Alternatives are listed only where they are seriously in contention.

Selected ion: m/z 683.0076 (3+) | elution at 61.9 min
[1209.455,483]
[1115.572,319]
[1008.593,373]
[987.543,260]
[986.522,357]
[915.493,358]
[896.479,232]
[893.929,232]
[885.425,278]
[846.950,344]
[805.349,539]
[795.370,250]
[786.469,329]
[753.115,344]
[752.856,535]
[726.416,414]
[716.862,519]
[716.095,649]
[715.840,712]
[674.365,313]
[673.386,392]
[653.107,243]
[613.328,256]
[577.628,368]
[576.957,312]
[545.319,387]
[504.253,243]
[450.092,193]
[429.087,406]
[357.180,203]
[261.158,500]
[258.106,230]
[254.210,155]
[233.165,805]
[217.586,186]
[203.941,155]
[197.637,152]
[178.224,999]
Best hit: FLEEGNLEEAEIQK(gg)QR
Match confidence: high, 90%
Alternative assignments: none
PTMs: a diglycine remnant of ubiquitin on K14
Elemental formula: C87H139N25O32
Calculated mass: 2046.0018 Da
Mass error: -0.4 ppm
Share of listed intensity explained: 30%
Bonds covered: 7 of 15
Protein match: Oxysterol-binding protein-related protein 3 (OSBPL3, Q9H4L5)
Residues: 816-831
Neutral mass: 2046.001 Da
Residues the ladder does not order: F1-L2, E3-E8, K14-R16
What each peak is: {"233.165": "a2+", "261.158": "b2+", "545.319": "y3+", "613.328": "int(EIQK(gg))", "673.386": "y4+", "786.469": "y5+", "885.425": "y14-NH3++", "893.929": "y14++", "915.493": "y6+", "986.522": "y7+", "1115.572": "y8+"}

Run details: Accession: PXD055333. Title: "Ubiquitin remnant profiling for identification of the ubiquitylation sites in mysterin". The sample was sourced from Homo sapiens. Sample details: strain: HEK293T; material: cells; genotype: mysterin wild type overexpression; extract: K-ε-GG ubiquitin remnant peptide enrichment. Digestion of the proteins employed trypsin. Instrument = Orbitrap Fusion Lumos; fragmentation = HCD.